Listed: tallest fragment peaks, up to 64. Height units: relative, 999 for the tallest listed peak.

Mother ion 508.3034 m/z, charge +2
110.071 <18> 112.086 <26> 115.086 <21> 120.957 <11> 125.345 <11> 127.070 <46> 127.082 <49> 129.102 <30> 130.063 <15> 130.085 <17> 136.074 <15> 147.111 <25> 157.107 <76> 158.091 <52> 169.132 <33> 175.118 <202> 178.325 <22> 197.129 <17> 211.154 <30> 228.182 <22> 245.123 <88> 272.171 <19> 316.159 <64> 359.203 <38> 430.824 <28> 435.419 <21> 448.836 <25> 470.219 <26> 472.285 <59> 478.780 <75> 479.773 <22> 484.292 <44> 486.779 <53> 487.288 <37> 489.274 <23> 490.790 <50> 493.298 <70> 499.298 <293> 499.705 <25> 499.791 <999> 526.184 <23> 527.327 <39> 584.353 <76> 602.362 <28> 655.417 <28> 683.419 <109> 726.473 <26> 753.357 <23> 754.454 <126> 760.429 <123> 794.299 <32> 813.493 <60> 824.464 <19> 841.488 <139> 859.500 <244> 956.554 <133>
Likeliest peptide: RVSAIGVASR
P(correct): 99%
PTMs: none
Formula: C42H78N16O13
Precursor error: -1.2 ppm
Matched intensity: 70%
Bond coverage: 8 of 9
Residues whose order the peaks leave open: S3-A4
Annotated peaks:
112.09  immonium R-NH3
157.11  y1-H2O
158.09  y1-NH3
175.12  y1
228.18  a2
245.12  y2-NH3
316.16  y3-NH3
489.27  y5
499.30  precursor-H2O(2+)
499.79  precursor-NH3(2+)
527.33  b5
584.35  b6
602.36  y6
683.42  b7
754.45  b8
760.43  y8
813.49  a9
824.46  b9-NH3
841.49  b9
859.50  y9

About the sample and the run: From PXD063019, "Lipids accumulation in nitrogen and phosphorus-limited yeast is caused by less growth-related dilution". The study's record names Yarrowia lipolytica and Rhodotorula toruloides. Conditions of this sample: strain: IFO0880; material: cells; method: label-free data-dependent acquisition, Orbitrap Fusion Lumos. The proteins underwent trypsin digestion. Spectra were acquired by HCD fragmentation.